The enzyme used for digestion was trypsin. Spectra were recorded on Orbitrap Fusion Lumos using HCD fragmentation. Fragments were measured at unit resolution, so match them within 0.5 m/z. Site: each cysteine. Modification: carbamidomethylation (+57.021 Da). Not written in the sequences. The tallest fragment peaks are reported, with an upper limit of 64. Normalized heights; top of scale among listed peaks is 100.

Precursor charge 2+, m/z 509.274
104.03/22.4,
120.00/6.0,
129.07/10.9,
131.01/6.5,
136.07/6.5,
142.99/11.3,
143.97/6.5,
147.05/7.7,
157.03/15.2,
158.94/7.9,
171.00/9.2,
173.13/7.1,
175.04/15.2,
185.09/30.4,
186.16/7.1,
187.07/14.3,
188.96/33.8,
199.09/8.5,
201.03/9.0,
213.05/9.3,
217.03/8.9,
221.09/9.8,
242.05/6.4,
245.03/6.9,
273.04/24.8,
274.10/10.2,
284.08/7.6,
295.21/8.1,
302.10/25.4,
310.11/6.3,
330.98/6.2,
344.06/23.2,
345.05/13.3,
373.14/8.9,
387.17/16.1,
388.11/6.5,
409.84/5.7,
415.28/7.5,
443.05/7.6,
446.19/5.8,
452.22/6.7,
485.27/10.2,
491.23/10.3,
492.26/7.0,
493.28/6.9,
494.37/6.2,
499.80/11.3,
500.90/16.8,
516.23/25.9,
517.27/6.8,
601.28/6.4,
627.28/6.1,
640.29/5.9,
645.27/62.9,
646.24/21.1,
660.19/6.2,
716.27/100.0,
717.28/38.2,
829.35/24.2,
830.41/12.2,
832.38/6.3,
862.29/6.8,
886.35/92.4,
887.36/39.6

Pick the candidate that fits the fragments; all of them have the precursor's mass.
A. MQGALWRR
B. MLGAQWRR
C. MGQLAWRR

B (MLGAQWRR).

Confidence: firm, 99%
Fragment matches: y1-18 = 157.03; immonium W = 158.94; y1 = 175.04; a2 = 217.03; b2 = 245.03; b3-18 = 284.08; b3 = 302.10; b4 = 373.14; y6(2+) = 387.17; y4-18 = 627.28; y4 = 645.27; y4+i = 646.24; y5 = 716.27; y5+i = 717.28; y7 = 886.35; y7+i = 887.36